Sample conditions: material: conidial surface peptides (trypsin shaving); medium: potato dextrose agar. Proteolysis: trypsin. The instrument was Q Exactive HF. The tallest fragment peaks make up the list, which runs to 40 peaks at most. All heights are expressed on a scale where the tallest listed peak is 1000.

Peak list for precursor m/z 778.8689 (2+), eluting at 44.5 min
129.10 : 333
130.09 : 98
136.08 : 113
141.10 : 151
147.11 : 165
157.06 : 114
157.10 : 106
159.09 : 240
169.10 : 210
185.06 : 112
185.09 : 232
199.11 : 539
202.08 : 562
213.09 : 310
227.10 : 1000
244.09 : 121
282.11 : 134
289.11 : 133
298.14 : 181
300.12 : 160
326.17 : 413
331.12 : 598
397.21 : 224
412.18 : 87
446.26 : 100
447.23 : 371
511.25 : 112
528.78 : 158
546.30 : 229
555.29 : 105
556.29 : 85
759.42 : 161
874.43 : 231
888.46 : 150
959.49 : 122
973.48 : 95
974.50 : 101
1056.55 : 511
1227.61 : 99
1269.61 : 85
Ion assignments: y1-H2O = 129.10 | y1-NH3 = 130.09 | y1 = 147.11 | imm(W) = 159.09 | b2-NH3 = 185.06 | b2 = 202.08 | internal-SPD-H2O = 282.11 | b3 = 289.11 | internal-PAE = 298.14 | internal-SPD = 300.12 | internal-PAEN = 412.18 | y4 = 447.23 | internal-PAENV = 511.25 | y10++ = 528.78 | y5 = 546.30 | y7 = 759.42 | y8 = 888.46 | y9 = 959.49 | y10 = 1056.55
Rank 1: SNSPDPAENVVGGWK
Assignment confidence: 0.99
Mods: none
Formula: C67H101N19O24
Error: -2.2 ppm
Share of listed intensity explained: 44%
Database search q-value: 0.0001
Termini: one end was not made by the enzyme